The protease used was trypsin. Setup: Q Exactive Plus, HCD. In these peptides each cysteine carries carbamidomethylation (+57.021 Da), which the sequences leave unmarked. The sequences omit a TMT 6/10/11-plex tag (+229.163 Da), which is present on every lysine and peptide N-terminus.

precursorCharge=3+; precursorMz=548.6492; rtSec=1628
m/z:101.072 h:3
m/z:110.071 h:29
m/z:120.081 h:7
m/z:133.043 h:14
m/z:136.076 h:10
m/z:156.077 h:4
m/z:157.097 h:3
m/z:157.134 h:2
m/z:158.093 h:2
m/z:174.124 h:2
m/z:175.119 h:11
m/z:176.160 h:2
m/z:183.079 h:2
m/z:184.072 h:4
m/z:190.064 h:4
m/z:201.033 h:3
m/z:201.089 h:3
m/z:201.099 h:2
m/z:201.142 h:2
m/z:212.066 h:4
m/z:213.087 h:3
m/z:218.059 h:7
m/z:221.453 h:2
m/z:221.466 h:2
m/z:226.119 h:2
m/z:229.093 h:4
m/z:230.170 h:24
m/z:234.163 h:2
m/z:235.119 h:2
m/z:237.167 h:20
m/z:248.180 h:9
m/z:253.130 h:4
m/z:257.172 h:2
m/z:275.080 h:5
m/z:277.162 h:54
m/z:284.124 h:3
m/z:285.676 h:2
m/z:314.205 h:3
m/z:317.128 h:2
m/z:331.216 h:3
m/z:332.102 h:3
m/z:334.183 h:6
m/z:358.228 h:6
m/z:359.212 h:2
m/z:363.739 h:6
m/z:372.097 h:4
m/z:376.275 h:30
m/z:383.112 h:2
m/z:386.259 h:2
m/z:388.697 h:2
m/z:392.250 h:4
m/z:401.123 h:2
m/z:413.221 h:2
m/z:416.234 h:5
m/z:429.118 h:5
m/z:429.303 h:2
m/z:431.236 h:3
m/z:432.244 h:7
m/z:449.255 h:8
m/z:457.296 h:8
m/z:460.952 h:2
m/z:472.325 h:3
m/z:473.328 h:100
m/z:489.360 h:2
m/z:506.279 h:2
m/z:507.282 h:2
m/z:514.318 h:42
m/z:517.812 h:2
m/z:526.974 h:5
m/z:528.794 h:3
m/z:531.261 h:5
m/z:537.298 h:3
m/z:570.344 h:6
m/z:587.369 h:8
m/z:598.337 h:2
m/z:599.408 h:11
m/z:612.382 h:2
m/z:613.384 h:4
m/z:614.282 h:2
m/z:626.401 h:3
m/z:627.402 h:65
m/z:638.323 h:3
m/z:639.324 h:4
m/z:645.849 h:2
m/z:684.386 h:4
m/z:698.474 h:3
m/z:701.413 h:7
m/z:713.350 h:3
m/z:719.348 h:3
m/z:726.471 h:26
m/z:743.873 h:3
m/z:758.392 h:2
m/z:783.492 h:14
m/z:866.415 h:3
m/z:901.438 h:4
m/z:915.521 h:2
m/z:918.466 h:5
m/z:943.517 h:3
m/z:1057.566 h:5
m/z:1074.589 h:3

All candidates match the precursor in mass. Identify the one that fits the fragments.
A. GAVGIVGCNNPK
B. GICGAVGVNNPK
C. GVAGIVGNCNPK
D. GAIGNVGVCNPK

Candidate A. Matched b and y ions by option: 14 for A, 8 for B, 12 for C and 6 for D.

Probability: 99%
Peak labels: 376.275 -> y1; 473.328 -> y2; 237.167 -> y2++; 587.369 -> y3; 701.413 -> y4; 918.466 -> y6; 358.228 -> b2; 457.296 -> b3; 514.318 -> b4; 627.402 -> b5; 726.471 -> b6; 783.492 -> b7; 943.517 -> b8; 1057.566 -> b9; 570.344 -> y3-NH3; 285.676 -> y3-NH3++; 684.386 -> y4-NH3; 901.438 -> y6-NH3; 429.303 -> a3; 599.408 -> a5; 698.474 -> a6; 915.521 -> a8; 157.097 -> VG internal; 190.064 -> GC-CO internal; 201.099 -> NN-CO internal; 218.059 -> GC internal; 229.093 -> NN internal; 275.080 -> CN internal; 317.128 -> VGC internal; 332.102 -> GCN internal; 133.043 -> immonium C(cam); 230.170 -> intact tag